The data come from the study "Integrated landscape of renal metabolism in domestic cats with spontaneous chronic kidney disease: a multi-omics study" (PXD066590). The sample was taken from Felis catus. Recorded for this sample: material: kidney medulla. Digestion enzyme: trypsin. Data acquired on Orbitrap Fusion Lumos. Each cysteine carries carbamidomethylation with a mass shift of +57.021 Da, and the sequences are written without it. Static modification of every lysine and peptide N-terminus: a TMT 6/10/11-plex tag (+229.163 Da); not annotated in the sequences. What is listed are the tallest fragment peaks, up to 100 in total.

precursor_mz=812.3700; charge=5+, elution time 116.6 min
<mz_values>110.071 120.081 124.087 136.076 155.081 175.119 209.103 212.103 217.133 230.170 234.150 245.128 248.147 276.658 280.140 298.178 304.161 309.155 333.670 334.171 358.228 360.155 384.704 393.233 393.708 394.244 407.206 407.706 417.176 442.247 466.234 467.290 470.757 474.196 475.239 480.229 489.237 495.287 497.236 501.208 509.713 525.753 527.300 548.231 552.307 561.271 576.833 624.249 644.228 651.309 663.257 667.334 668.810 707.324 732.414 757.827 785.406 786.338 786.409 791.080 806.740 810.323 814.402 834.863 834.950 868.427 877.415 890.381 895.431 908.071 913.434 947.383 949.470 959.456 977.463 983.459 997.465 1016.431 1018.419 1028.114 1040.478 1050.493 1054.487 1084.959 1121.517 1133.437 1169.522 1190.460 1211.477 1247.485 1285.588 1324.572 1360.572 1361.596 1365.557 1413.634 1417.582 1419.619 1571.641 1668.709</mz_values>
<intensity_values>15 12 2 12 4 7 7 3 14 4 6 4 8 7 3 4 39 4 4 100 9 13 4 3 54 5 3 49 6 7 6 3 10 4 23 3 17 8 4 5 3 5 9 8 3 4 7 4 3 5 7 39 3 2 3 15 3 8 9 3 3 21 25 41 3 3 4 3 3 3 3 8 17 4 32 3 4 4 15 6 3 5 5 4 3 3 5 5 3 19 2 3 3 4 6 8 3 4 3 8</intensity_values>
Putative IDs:
1. GAHGDFYPFDGPGGTLAHAYEPGPGLGGDAHFDEDER (prob. 99%)
Elemental formula: C178[13C]4H250N47[15N]O59; Calculated mass: 4056.8142 Da; Matched intensity: 73%; Organism: Felis catus
Peak annotations:
334.171  b5 2+
407.706  b6 2+
834.863  y16 2+
304.161  y2
667.334  b5
977.463  b7
814.402  b6
810.323  y6
1247.485  y11
949.470  a7
489.237  b7 2+
110.071  imm. H
757.827  y14 2+
1018.419  y8
217.133  int. PF-CO
360.155  int. PFD
136.076  imm. Y
120.081  imm. F
786.409  a6
358.228  b2
786.338  y15 2+
1668.709  y16
248.147  b3 2+
947.383  y7
495.287  b3
548.231  y4
175.119  y1
276.658  b4 2+
209.103  int. AH
663.257  y5
417.176  int. PFDG
501.208  int. HAYE
1190.460  y10
155.081  int. GP
624.249  y11 2+
474.196  y7 2+
1016.431  y19 2+
1361.596  y27 2+
245.128  int. PF
309.155  int. PGPG
1084.959  y20 2+
959.456  b7-H2O
497.236  int. PGLGGD
230.170  cleaved tag
509.713  y8 2+
908.071  y27 3+
552.307  b4
1133.437  y9
890.381  y17-H2O 2+
1360.572  y12
1417.582  y13
467.290  a3
280.140  int. AHA
1324.572  y26-NH3 2+
668.810  b10 2+
480.229  b7-H2O 2+
212.103  int. GPG